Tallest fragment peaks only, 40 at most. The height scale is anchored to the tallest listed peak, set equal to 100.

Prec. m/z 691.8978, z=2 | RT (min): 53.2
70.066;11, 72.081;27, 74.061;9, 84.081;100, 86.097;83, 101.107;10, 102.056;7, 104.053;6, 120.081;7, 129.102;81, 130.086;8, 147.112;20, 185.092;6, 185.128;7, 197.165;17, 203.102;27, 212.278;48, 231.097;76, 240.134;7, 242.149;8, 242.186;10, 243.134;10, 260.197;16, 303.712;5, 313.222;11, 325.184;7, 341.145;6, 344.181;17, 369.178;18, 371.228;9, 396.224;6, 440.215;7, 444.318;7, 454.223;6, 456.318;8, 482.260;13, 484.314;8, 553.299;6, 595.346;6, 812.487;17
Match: TEIAGVPAAEILAK (fairly confident)
Elemental formula: C62H107N15O20
Error: -0.5 ppm
Explained intensity: 78%
Bond coverage: 5 of 13
From protein: Glycine--tRNA ligase beta subunit (glyS, A0ABM9MSU6)
Taxon: Fructobacillus tropaeoli
Neutral mass: 1381.781 Da
Explained peaks:
mz,ion
147.11,y(1)
444.32,y(4)
812.49,y(8)
231.10,b(2)
344.18,b(3)
129.10,y(1)-18
130.09,y(1)-17
313.22,y(3)-18
553.30,b(6)-18
74.06,a(1)
203.10,a(2)
185.13,internal IA
240.13,internal PAA
242.15,internal IAG
243.13,internal EI
325.18,internal AGVP
369.18,internal PAAE
482.26,internal PAAEI
595.35,internal PAAEIL
70.07,immonium P
72.08,immonium V
84.08,immonium K-17
86.10,immonium L/I
101.11,immonium K
102.06,immonium E

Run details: organism=Fructobacillus tropaeoli. Sample details: strain: CRL 2034; material: cell-free extract; medium: MRSf; time: 24 h growth; extract: size-exclusion chromatography selenium peak fraction, trypsin digest. Enzymatic digestion was performed using trypsin. The instrument was Q Exactive HF, and the fragmentation method was HCD.